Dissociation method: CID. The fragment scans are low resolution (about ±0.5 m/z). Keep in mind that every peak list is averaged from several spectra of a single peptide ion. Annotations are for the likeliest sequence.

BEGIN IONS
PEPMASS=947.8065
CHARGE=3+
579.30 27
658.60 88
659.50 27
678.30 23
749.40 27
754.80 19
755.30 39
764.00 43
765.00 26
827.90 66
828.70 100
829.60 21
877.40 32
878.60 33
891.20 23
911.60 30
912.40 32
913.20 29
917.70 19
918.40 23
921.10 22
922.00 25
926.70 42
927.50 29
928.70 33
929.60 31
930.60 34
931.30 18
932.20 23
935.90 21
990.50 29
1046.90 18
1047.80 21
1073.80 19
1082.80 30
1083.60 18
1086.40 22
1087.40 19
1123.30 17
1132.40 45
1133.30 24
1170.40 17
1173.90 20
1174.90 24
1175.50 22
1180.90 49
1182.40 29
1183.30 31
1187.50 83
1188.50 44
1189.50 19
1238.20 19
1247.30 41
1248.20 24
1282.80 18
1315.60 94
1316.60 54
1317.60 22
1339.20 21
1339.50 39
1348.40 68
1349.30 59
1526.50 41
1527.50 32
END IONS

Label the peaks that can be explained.
579.30 y5; 658.60 y12(2+); 678.30 y6; 749.40 y7; 754.80 b13-H2O(2+); 764.00 b13(2+); 827.90 y15(2+); 877.40 y8; 878.60 y16(2+); 926.70 b16(2+); 928.70 y17(2+); 990.50 y9; 1046.90 b18(2+); 1082.80 b19(2+); 1086.40 b9; 1132.40 b20(2+); 1170.40 b10-NH3; 1182.40 b21(2+); 1187.50 b10; 1188.50 b10 M+1; 1238.20 b22-H2O(2+); 1247.30 b22(2+); 1282.80 b23(2+); 1315.60 y12; 1316.60 y12 M+1; 1339.20 b24-H2O(2+); 1348.40 b24(2+); 1526.50 b13; 1527.50 b13 M+1

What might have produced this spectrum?
KVYMDYNATTPLEPEVIQAVTEAMK (secure)

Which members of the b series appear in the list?
b9, b10, b13, b16, b18, b19, b20, b21, b22, b23 and b24.